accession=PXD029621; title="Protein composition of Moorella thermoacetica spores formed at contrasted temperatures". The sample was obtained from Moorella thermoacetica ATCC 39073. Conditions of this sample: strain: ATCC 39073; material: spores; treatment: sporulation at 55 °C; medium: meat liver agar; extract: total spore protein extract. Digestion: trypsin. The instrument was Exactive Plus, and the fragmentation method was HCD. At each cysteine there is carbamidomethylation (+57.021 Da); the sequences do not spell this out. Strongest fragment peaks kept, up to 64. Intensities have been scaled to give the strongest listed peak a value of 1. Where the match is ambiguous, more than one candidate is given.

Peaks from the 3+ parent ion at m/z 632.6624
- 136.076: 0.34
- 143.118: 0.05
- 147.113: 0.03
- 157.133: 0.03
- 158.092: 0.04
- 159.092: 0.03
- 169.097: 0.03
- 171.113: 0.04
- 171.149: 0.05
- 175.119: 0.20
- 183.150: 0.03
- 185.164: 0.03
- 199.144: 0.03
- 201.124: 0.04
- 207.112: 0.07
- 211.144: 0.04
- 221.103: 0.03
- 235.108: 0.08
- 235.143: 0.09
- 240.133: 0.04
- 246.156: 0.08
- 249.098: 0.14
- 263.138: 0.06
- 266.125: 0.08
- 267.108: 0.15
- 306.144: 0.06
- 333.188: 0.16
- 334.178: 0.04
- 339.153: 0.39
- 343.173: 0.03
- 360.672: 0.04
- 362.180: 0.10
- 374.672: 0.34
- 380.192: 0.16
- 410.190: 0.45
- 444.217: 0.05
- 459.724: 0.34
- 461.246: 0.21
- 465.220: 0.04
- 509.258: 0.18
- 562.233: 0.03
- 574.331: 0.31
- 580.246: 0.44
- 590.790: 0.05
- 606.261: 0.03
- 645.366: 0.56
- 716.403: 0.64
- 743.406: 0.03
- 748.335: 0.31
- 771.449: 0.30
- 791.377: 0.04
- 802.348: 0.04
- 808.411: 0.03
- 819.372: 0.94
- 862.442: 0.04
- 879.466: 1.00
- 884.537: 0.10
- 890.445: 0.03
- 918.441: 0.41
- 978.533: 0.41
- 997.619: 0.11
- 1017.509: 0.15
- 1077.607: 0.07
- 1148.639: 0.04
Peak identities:
175.119,y1
246.156,y2
333.188,y3
461.246,y4
574.331,y5
645.366,y6
716.403,y7
879.466,y8
978.533,y9
1077.607,y10
1148.639,y11
266.125,b2
465.220,b5
580.246,b6
339.153,b7²⁺
748.335,b8
374.672,b8²⁺
819.372,b9
410.190,b9²⁺
918.441,b10
459.724,b10²⁺
1017.509,b11
509.258,b11²⁺
590.790,b12²⁺
158.092,y1-NH3
444.217,y4-NH3
862.442,y8-NH3
249.098,b2-NH3
562.233,b6-H2O
802.348,b9-NH3
791.377,a9
890.445,a10
143.118,int AV-CO
169.097,int PA
171.113,int AV
171.149,int VV-CO
199.144,int VV
207.112,int YA-CO
235.108,int YA
235.143,int VY-CO
240.133,int PAA
263.138,int VY
306.144,int YAA
334.178,int VYA
136.076,immonium Y
Top hit: HQAGADPAAVVYAAIQSAR [almost certain]
Calculated monoisotopic mass: 1894.9650 Da; Precursor error: +0.2 ppm; Species: Moorella thermoacetica; Order not shown by the fragments: H1-Q2, A3-A5